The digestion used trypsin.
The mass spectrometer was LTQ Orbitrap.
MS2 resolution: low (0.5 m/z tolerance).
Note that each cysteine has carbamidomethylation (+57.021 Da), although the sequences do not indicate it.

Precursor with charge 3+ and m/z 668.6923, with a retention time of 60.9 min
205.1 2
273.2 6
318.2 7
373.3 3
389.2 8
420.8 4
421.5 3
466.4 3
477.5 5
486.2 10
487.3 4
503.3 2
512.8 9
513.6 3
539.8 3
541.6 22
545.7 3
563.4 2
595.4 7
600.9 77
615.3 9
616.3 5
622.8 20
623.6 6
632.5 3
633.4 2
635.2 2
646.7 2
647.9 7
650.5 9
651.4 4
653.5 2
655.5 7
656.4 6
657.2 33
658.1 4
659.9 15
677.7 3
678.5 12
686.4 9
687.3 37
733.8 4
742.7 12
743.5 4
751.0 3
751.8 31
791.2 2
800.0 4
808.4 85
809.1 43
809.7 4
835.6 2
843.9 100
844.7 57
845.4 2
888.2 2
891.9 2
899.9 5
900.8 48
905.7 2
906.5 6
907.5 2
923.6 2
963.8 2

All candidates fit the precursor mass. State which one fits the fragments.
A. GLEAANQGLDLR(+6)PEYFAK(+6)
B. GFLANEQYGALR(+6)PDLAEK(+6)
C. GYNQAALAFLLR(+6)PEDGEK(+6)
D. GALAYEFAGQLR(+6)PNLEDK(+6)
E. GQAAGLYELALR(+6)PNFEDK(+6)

Selected: B, GFLANEQYGALR(+6)PDLAEK(+6). Matches among the b and y ions: 2 for A, 18 for B, 2 for C, 0 for D and 1 for E.

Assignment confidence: 99%
Peak annotations: b2 = 205.1 | b3 = 318.2 | b4 = 389.2 | y4 = 466.4 | b5-NH3 = 486.2 | b5-NH3 iso1 = 487.3 | b5 = 503.3 | y9++ = 512.8 | y10++ = 541.6 | y16+++ = 600.9 | b6-NH3 = 615.3 | b6-NH3 iso1 = 616.3 | y11++ = 622.8 | b6 = 632.5 | y6 = 678.5 | y12++ = 687.3 | y13-H2O++ or y13-NH3++ = 742.7 | y13++ = 751.8 | y14++ = 808.4 | y15++ = 843.9 | y16++ = 900.8